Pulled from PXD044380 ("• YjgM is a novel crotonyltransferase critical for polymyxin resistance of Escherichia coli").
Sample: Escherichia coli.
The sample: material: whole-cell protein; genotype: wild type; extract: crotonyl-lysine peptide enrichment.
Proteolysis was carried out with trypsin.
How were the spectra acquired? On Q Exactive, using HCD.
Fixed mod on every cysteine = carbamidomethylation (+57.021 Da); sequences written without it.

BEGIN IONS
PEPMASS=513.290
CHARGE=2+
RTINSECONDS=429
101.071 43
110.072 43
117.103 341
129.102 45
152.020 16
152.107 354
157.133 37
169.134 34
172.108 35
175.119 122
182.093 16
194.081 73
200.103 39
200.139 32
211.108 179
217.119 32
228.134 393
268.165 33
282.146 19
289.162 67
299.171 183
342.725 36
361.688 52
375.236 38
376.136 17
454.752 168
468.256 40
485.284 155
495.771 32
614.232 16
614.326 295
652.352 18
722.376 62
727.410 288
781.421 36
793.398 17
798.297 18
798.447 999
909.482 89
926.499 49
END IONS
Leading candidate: VQAIEK(+68.03)NR
Chance of being right: 0.99
Modified residues: crotonylation on K6 | Elemental formula: C44H76N14O14 | Monoisotopic mass: 1024.5665 Da | Matched intensity: 71% | Protein's organism: Escherichia coli | Precursor neutral mass: 1024.565 Da | Order not shown by the fragments: none
Fragment matches: 798.447 y6 | 228.134 b2 | 614.326 y4 | 727.410 y5 | 299.171 b3 | 211.108 b2-NH3 | 454.752 y7-H2O(2+) | 485.284 y3 | 175.119 y1 | 909.482 y7-NH3 | 289.162 y2 | 926.499 y7 | 101.071 Imm-Q | 468.256 y3-NH3 | 200.103 internal-QA | 781.421 y6-NH3 | 172.108 internal-QA-CO | 200.139 a2 | 282.146 b3-NH3